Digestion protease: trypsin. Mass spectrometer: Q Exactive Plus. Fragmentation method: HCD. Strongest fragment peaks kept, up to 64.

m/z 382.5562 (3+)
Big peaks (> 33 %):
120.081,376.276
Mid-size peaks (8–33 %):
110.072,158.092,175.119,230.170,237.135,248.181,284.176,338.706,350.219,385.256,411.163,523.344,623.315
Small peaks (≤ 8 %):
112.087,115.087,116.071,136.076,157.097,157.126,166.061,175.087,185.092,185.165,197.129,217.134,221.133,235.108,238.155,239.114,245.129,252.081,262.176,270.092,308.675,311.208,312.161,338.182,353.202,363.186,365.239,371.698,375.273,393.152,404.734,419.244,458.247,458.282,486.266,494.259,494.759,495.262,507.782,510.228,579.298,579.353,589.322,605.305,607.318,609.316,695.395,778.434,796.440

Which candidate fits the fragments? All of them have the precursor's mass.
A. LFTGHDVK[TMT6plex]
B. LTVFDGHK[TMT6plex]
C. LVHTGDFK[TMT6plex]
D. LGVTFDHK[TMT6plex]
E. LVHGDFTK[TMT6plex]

The answer is C. Matched b and y ions: 1 for A, 1 for B, 8 for C, 1 for D and 3 for E.

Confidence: 0.85
Ions assigned: H immonium (110.072), F immonium (120.081), a2 (185.165), b4-H2O++ (217.134), whole tag (230.170), VH internal (237.135), HT internal (239.114), y2++ (262.176), b6++ (312.161), VHT internal (338.182), b3 (350.219), y1 (376.276), HTGD internal (411.163), y6-H2O++ (458.247), y7-H2O++ (507.782), y2 (523.344), b6-H2O (605.305), b6 (623.315), y4 (695.395), y5-H2O (778.434), y5 (796.440)